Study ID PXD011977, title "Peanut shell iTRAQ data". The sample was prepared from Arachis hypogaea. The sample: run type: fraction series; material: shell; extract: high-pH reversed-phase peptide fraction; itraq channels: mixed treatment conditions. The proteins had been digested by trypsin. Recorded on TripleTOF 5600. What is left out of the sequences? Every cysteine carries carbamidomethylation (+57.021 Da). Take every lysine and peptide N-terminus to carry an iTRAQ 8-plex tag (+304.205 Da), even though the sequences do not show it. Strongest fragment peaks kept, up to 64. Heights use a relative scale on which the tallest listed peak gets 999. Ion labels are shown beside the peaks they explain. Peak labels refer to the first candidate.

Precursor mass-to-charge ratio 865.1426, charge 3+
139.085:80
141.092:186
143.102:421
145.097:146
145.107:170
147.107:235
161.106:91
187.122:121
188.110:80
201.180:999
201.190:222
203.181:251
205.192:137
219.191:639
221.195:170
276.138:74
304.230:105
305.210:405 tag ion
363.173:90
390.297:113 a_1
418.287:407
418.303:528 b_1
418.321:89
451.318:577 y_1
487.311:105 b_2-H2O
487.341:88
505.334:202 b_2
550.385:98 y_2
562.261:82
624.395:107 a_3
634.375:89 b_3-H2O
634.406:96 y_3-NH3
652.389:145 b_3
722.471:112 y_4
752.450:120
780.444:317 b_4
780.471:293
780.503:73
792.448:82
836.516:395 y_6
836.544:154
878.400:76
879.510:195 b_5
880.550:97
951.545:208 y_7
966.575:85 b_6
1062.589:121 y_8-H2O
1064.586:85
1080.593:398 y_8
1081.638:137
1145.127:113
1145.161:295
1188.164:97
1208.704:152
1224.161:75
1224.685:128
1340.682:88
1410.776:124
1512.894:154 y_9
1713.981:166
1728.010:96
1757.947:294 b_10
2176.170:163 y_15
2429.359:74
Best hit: LSFQVSDKEN(deam)GGATVK - 99%
Theoretical neutral mass: 2592.4527 Da; Mass error: -18.0 ppm; Intensity explained: 40%; Bond coverage: 13 of 15; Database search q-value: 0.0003; Residues the ladder does not order: A13-T14